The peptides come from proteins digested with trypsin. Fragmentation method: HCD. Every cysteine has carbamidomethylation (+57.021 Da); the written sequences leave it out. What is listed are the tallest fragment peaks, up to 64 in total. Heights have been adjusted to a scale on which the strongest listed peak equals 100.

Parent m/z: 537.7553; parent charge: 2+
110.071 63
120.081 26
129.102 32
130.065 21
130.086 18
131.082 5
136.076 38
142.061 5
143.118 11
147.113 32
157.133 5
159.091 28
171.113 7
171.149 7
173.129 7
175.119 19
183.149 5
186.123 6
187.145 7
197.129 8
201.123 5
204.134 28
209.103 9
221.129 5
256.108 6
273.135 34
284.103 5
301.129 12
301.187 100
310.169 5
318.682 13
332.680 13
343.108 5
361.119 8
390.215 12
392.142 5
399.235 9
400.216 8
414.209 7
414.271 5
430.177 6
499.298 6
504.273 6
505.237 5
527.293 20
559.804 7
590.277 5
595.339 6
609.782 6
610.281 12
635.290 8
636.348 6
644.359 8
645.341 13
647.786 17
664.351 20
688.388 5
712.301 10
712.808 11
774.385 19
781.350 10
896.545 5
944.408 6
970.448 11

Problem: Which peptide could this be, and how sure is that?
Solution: NWECAIPGK (confidence 0.99)

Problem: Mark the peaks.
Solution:
- 147.113: y1
- 204.134: y2
- 301.187: y3
- 414.271: y4
- 645.341: y6
- 774.385: y7
- 301.129: b2
- 430.177: b3
- 129.102: y1-H2O
- 130.086: y1-NH3
- 186.123: y2-H2O
- 284.103: b2-NH3
- 273.135: a2
- 343.108: int. ECA-H2O
- 361.119: int. ECA
- 159.091: imm(W)
Probable second peptide in the scan: RIEQHYFEDWGK [z=3] - y3 390.215, b3 399.235, y4 505.237, b4 527.293, b5 664.351, y6 781.350